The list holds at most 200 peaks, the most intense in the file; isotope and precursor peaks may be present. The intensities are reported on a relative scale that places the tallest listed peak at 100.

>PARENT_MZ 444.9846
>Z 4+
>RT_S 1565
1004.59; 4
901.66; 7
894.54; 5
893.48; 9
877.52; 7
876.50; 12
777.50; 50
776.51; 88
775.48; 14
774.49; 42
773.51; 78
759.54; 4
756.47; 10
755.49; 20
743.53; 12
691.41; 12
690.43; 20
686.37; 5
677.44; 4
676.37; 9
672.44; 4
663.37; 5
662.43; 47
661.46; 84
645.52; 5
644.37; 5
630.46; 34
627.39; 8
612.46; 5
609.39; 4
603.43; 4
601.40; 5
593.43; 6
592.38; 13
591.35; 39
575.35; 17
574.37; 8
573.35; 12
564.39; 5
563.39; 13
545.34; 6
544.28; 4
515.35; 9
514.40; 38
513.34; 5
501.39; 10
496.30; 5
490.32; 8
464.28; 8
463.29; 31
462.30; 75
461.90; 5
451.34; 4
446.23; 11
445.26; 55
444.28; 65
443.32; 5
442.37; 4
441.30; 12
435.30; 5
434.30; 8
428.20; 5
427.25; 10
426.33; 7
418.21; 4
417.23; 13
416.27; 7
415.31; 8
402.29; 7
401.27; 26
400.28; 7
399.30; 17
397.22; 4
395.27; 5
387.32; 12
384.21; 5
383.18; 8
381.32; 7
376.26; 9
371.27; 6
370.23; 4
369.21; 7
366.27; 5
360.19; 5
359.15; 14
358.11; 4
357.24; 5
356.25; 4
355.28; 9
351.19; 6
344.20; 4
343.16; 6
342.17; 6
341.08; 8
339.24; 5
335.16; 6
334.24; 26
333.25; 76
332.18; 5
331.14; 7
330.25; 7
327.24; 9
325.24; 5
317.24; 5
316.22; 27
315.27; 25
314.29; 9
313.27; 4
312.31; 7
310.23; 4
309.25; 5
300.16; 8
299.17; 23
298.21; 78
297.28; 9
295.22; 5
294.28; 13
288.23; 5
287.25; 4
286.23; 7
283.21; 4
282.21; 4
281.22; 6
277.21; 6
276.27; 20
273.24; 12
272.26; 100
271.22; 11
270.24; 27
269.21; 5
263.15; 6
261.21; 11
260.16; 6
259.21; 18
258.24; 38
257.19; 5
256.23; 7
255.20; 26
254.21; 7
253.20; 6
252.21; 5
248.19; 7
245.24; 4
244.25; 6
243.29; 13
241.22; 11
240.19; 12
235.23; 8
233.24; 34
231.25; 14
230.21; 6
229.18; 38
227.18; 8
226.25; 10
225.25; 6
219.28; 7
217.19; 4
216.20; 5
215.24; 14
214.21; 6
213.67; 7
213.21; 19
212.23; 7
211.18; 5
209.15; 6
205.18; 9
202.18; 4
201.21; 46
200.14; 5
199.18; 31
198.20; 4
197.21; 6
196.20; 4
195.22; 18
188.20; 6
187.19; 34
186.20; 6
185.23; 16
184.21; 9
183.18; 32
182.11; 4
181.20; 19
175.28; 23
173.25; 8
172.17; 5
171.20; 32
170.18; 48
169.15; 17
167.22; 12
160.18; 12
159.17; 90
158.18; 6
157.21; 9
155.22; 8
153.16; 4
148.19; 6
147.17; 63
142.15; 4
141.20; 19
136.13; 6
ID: KFGEEVWKPTLEGEK 99%
Modified residues: none
Mass error: -0.1 ppm
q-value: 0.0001
Taxon: Apis mellifera
Fragment matches: 147.17 [y1], 159.17 [imm(W)], 167.22 [b3^2+ or y3^2+], 258.24 [b2-H2O or y2-H2O], 276.27 [y2 or b2], 315.27 [b3-H2O or y3-H2O], 316.22 [b3-NH3 or y3-NH3], 333.25 [y3 or b3], 387.32 [y7^2+], 462.30 [y4 or b4], 563.39 [a5], 573.35 [b5-H2O], 575.35 [y5], 591.35 [b5], 592.38 [b5 M+1], 676.37 [y6], 677.44 [y6 M+1], 690.43 [b6], 773.51 [y7], 774.49 [y7 M+1], 876.50 [b7], 877.52 [b7 M+1], 901.66 [y8], 1004.59 [b8]

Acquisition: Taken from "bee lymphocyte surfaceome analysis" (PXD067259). This one is from Apis mellifera. Sample conditions: material: hemocytes; extract: cell-surface tryptic shaving peptides. Protein cleavage by trypsin. Acquisition: HCD on Orbitrap Exploris 240. MS2 resolution: low (0.5 m/z tolerance).